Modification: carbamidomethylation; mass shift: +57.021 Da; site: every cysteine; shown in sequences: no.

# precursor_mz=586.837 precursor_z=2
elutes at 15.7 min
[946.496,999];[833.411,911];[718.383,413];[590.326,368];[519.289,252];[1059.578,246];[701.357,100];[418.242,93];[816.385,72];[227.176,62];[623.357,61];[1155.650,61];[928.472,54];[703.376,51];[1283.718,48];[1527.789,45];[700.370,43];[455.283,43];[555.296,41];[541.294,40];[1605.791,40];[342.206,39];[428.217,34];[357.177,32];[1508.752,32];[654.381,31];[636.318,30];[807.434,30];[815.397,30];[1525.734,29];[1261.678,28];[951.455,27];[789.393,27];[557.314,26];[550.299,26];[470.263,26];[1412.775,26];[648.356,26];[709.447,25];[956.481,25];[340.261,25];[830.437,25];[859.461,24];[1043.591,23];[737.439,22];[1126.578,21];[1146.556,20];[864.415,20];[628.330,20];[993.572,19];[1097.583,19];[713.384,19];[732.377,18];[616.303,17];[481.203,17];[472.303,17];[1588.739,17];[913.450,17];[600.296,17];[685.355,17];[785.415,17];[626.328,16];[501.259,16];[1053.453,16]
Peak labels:
227.176,b2
340.261,b3
357.177,LDQ internal
418.242,y4
428.217,LDQA internal
455.283,b4
470.263,LLDQ internal
519.289,y5
590.326,y6
654.381,b6
700.370,y7-H2O
701.357,y7-NH3
718.383,y7
815.397,y8-H2O
816.385,y8-NH3
833.411,y8
946.496,y9
1059.578,y10
Ranking:
1. ILLDQATGVSR	very strong
Chemical formula: C50H89N15O17
Calculated mass: 1171.6561 Da
Matched intensity: 75%
Bond coverage: 7 of 10
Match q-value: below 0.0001
Protein match: ELAV-like protein 3 (Elavl3, Q60900)
Location: 156-166
Organism: Mus musculus

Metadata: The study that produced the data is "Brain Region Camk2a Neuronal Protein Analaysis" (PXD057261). Origin (species): Mus musculus. Camk2a+ excitatory neurons in mice were labelled in vivo with a cell-type-specific BONCAT tool (mutant PheRS expressed under Camk2a-Cre), brain regions were dissected, and labelled nascent proteins were enriched and analysed by LC-MS. These runs compare cortex from a BONCAT transgenic mouse with a wild-type background control to identify labelled neuronal proteins. Experimental condition: extract: BONCAT-labelled protein enrichment (DBCO beads). Proteins were proteolysed with trypsin. MS used: timsTOF Pro.